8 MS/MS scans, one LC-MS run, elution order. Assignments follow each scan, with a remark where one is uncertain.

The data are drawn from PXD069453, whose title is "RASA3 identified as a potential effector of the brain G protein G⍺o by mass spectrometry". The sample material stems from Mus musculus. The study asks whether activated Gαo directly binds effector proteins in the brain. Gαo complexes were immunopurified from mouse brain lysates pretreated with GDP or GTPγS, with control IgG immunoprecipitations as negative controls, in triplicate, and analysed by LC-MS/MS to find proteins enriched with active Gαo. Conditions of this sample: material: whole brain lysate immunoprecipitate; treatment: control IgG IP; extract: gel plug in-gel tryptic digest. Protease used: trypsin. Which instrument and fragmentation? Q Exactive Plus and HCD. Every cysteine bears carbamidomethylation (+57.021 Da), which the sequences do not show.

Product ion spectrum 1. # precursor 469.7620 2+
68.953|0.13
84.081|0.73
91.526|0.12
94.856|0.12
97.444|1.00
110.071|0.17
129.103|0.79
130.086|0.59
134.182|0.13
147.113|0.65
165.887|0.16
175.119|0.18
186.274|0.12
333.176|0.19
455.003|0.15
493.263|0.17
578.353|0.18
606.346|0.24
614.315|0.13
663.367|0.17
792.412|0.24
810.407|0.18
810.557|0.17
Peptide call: RHQAIGEK
Confidence in the match: 75%
Other candidates: none close
Peak labels: {"84.081": "imm K-NH3", "110.071": "imm H", "129.103": "y1-H2O", "130.086": "y1-NH3", "147.113": "y1", "333.176": "y3", "493.263": "b4", "578.353": "a5", "606.346": "b5", "663.367": "b6", "792.412": "b7"}

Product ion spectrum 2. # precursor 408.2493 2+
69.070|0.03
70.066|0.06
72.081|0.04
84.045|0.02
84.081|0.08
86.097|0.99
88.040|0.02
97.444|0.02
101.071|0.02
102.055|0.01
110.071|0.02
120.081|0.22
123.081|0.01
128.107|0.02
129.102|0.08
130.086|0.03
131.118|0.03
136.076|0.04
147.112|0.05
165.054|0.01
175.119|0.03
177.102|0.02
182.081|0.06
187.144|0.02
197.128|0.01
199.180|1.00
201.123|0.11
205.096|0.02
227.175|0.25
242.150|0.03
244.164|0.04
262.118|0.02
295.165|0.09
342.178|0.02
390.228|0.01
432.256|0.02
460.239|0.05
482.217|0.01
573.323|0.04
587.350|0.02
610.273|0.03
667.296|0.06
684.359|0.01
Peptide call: none found

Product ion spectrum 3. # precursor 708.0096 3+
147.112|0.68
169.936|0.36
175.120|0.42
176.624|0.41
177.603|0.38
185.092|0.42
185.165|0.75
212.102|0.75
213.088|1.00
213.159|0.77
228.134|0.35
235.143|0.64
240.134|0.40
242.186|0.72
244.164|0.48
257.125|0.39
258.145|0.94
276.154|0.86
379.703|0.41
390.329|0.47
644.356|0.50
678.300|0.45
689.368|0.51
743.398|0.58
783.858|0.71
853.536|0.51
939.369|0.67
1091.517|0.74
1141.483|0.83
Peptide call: no reliable match

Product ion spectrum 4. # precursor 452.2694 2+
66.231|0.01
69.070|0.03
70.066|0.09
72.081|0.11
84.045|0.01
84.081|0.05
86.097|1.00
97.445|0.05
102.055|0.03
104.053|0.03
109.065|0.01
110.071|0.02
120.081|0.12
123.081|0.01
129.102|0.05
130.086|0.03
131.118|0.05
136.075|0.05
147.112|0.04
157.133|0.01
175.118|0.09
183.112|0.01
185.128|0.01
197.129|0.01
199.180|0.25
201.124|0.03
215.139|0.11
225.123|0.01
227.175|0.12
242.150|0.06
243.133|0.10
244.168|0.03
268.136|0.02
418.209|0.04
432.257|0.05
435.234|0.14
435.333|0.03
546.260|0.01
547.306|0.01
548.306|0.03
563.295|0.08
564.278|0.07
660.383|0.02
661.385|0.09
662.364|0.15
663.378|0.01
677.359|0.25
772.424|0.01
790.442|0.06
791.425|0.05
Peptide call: ILLEPYR
Confidence in the match: 90%
Other candidates: none close
Error: +1.9 ppm; Source protein: Geranylgeranyl pyrophosphate synthase (Ggps1, Q9WTN0); Location: 11-17; Species: Mus musculus; Residues whose order the peaks leave open: P5-Y6
Peak labels: {"70.066": "imm P", "84.045": "imm E-H2O", "86.097": "imm L/I", "102.055": "imm E", "136.075": "imm Y", "175.118": "y1", "199.180": "a2", "215.139": "internal LE-CO", "225.123": "internal LE-H2O", "227.175": "b2", "243.133": "internal LE", "418.209": "y3-NH3", "435.234": "y3", "546.260": "y4-H2O", "564.278": "y4", "677.359": "y5", "790.442": "y6"}

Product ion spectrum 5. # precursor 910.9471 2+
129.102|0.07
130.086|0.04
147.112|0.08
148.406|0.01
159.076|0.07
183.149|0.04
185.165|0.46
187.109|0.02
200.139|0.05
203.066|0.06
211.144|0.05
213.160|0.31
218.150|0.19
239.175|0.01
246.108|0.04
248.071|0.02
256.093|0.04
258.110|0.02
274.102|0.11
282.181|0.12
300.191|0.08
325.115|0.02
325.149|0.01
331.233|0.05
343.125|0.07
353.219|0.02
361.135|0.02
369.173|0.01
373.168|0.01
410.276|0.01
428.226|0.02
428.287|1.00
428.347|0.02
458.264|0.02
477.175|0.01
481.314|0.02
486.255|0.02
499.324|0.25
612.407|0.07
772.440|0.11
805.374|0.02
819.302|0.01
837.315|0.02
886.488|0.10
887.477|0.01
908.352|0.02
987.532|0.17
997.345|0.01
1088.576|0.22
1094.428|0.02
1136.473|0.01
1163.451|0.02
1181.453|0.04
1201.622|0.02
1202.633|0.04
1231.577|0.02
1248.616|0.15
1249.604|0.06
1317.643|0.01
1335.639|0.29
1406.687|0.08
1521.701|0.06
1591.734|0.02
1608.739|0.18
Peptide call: unidentified

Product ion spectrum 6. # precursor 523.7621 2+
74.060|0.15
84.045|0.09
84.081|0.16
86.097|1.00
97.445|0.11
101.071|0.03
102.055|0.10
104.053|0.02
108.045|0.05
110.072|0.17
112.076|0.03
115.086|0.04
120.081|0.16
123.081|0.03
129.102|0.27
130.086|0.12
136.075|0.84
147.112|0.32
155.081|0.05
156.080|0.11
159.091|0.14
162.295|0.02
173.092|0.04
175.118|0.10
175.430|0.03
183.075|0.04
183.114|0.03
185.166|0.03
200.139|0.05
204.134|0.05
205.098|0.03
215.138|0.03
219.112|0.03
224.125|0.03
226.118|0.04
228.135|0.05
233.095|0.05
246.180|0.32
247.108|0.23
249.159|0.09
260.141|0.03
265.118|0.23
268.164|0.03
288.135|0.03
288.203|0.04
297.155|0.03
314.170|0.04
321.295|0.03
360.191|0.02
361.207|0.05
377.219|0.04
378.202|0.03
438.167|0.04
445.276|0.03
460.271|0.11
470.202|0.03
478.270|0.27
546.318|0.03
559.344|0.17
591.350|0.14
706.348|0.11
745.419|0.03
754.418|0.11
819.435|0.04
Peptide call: EYYITMVK
Confidence in the match: 90%
Other candidates: none close
Error: -5.5 ppm; Residues whose order the peaks leave open: E1-Y2
Peak labels: {"74.060": "imm T", "84.045": "imm E-H2O", "84.081": "imm K-NH3", "86.097": "imm L/I", "102.055": "a1", "104.053": "imm M", "129.102": "y1-H2O", "130.086": "y1-NH3", "136.075": "imm Y", "147.112": "y1", "205.098": "internal TM-CO", "215.138": "internal IT", "233.095": "internal TM", "246.180": "y2", "265.118": "a2", "360.191": "y3-NH3", "377.219": "y3", "378.202": "internal YIT", "438.167": "b3-H2O", "478.270": "y4", "591.350": "y5", "754.418": "y6"}

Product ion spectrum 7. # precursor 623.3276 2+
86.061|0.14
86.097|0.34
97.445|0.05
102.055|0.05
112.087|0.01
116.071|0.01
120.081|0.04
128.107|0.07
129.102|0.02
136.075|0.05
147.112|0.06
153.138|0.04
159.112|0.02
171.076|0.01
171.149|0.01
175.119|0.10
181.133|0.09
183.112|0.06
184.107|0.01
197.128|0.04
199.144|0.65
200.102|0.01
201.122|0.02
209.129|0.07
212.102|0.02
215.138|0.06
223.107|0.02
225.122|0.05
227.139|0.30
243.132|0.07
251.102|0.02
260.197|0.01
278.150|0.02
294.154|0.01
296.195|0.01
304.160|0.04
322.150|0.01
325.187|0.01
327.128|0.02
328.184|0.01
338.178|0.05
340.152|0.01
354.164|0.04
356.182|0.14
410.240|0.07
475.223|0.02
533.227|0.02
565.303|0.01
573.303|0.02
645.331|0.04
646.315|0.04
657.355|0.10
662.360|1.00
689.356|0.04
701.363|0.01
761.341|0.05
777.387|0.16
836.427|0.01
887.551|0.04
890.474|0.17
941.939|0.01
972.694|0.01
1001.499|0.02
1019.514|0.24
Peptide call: no peptide assigned

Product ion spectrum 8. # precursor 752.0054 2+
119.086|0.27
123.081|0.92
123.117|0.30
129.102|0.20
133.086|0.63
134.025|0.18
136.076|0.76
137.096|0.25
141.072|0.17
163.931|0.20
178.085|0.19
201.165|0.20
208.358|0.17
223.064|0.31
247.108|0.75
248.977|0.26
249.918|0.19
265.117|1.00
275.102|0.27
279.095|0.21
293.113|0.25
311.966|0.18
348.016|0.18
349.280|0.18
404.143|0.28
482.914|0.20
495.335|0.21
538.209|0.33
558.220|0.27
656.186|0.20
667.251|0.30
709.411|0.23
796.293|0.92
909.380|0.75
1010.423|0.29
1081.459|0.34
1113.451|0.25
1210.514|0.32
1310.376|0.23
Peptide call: unidentified
Seems to contain ions of: EYEATLEECCAK [z=2] - b2 293.113, y4 538.209, y5 667.251, y6 796.293, y7 909.380, y8 1010.423, y9 1081.459, y10 1210.514